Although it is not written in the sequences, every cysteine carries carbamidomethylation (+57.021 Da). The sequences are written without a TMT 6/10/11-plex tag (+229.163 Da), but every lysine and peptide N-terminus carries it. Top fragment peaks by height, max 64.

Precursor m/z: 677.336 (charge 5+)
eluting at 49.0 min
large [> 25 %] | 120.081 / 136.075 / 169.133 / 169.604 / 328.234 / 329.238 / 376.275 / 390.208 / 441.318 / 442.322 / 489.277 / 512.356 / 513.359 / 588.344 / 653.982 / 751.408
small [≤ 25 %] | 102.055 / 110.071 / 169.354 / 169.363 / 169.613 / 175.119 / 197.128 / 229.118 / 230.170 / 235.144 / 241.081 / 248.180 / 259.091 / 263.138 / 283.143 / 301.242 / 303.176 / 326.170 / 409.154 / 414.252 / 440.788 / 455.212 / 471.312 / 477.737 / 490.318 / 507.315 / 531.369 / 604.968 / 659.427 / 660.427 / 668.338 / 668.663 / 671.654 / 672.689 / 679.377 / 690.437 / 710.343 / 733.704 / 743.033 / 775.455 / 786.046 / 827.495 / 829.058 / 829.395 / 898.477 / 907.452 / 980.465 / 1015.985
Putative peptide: LVFTHPFEAGHTMDM[Oxidation]APVEEFYVVSQR (55%); LVFTHPFEAGHTM[Oxidation]DMAPVEEFYVVSQR (40%)
Protein: DUF4198 domain-containing protein (DQK91_18590, A0A6P1ZCS2) | Position in protein: 42-68
Peaks accounted for (top candidate): 175.119 [y1], 303.176 [y2], 390.208 [y3], 489.277 [y4], 588.344 [y5], 751.408 [y6], 898.477 [y7], 442.322 [b2], 690.437 [b4], 827.495 [b5], 414.252 [b5(2+)], 604.968 [b14(3+)], 980.465 [b15(2+)], 653.982 [b15(3+)], 1015.985 [b16(2+)], 743.033 [b18(3+)], 786.046 [b19(3+)], 829.058 [b20(3+)], 169.133 [internal PV-28], 197.128 [internal PV], 229.118 [internal VE], 235.144 [internal YV-28], 241.081 [internal EE-18], 259.091 [internal EE], 263.138 [internal YV], 326.170 [internal PVE], 455.212 [internal PVEE], 102.055 [immonium E], 110.071 [immonium H], 120.081 [immonium F], 136.075 [immonium Y], 230.170 [whole tag], 829.395 [b20(3+) M+1]

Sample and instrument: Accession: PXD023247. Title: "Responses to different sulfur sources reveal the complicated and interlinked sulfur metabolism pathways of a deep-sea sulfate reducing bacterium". The sample analysed here came from Oceanidesulfovibrio marinus. Sample details: run type: fraction series; strain: CS1; material: cells. Digestion was done with trypsin. Instrument used: Q Exactive Plus. Fragmentation used: HCD.